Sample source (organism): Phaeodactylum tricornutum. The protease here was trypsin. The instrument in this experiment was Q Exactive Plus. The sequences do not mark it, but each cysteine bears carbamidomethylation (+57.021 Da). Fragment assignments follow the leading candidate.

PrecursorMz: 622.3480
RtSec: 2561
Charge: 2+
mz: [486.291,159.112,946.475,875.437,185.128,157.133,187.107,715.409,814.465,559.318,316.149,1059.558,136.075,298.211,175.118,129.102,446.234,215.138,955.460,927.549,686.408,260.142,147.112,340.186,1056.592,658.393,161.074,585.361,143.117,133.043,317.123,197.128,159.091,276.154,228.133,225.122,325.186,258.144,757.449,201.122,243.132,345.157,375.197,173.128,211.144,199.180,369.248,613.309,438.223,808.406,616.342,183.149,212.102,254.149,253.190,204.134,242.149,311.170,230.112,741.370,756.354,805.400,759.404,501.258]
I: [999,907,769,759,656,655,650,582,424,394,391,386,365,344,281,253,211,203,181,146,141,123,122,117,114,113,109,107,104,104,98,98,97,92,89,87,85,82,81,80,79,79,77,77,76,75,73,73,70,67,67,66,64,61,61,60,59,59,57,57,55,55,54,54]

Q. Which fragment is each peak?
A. 133.043: Imm-C(cam), 157.133: a2, 175.118: y1, 185.128: b2, 298.211: b3, 345.157: internal-LAC, 369.248: b4, 375.197: y3, 438.223: y8++, 446.234: y4, 559.318: y5, 715.409: y7, 875.437: y8, 946.475: y9, 1059.558: y10

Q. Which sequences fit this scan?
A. AILACGVIAAER
Match confidence: 0.99
Also possible: n/a